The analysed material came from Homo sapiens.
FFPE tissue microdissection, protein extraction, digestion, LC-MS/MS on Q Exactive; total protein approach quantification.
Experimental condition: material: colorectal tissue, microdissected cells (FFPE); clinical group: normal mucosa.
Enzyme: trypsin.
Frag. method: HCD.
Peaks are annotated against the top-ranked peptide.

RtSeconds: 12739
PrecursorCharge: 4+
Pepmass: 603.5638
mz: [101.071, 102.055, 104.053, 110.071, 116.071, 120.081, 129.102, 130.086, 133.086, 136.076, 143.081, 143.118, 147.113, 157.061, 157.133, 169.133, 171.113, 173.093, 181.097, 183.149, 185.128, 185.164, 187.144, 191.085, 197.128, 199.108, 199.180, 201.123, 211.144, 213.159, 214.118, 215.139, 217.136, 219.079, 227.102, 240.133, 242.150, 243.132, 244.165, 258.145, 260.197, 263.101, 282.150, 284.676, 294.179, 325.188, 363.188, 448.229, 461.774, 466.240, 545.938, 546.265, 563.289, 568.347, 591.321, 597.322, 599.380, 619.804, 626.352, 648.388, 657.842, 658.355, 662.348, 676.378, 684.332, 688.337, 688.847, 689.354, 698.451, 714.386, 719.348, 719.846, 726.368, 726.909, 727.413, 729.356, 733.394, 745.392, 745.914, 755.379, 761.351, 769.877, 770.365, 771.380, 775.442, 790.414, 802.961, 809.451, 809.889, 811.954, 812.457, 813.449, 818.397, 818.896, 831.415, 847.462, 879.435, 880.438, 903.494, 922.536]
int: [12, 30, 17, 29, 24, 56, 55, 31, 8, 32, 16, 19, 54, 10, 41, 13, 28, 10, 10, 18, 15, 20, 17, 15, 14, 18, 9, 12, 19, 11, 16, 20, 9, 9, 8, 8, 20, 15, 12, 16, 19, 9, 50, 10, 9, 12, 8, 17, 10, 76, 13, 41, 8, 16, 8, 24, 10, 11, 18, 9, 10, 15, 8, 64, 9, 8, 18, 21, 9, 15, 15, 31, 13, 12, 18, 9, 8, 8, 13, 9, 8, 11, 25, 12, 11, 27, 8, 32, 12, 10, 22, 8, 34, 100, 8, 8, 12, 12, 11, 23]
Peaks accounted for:
- 147.113: y1+
- 363.188: y3+
- 847.462: y8+
- 546.265: y10++
- 619.804: y11++
- 684.332: y12++
- 719.846: y13++
- 770.365: y14++
- 818.896: y15++
- 466.240: b5+
- 563.289: b6+
- 282.150: b6++
- 676.378: b7+
- 775.442: b8+
- 129.102: y1-H2O+
- 130.086: y1-NH3+
- 258.145: y2-H2O+
- 173.093: y3-H2O++
- 809.889: y15-H2O++
- 448.229: b5-H2O+
- 102.055: imm E
- 110.071: imm H
- 120.081: imm F
Match: HGGTIPIVPTAEFQ(+0.98)DRISGASEK
Probability: 50%
Alternative assignments: HGGTIPIVPTAEFQDRISGASEK with an M+1 precursor, probability 35%
Deamidation and a 13C precursor both add about 1 Da.
Source protein: Glutamate dehydrogenase 1, mitochondrial (GLUD1, P00367)